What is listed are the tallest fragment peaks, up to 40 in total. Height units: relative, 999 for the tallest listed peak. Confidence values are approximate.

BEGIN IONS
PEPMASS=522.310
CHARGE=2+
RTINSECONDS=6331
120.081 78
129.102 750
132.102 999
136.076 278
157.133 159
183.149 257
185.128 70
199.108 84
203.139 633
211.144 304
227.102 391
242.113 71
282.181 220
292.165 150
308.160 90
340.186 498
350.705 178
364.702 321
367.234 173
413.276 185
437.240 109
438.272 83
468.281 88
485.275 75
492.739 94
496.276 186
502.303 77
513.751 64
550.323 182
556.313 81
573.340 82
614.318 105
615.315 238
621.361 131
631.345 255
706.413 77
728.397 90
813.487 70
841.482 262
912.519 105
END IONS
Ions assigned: 132.102 y1 | 136.076 imm(Y) | 183.149 int(LP-CO) | 185.128 y2-H2O | 199.108 int(PE-CO) | 203.139 y2 | 211.144 int(LP) | 227.102 int(PE) | 282.181 int(PLA) | 292.165 b2 | 340.186 int(PEL) | 364.702 b6^2+ | 413.276 y4 | 437.240 int(PELP) | 468.281 int(KPEL) | 550.323 int(PELPL) | 614.318 b5-NH3 | 621.361 int(PELPLA) | 631.345 b5 | 728.397 b6 | 813.487 a7 | 841.482 b7 | 912.519 b8
Assignment: YKPELPLAL
How sure: fairly high, 95%
Other contenders: none found
PTMs: none | Share of listed intensity explained: 69% | Protein match: Ankyrin repeat domain 33B (ANKRD33B, E1BQ20) | Specificity: one end was not made by the enzyme

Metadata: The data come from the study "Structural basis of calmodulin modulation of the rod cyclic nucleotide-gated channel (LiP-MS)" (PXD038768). The material is from Bos taurus. Sample details: material: rod outer segment membranes. Proteins were subjected to digestion with trypsin. How were the spectra acquired? On Orbitrap Exploris 480, using HCD.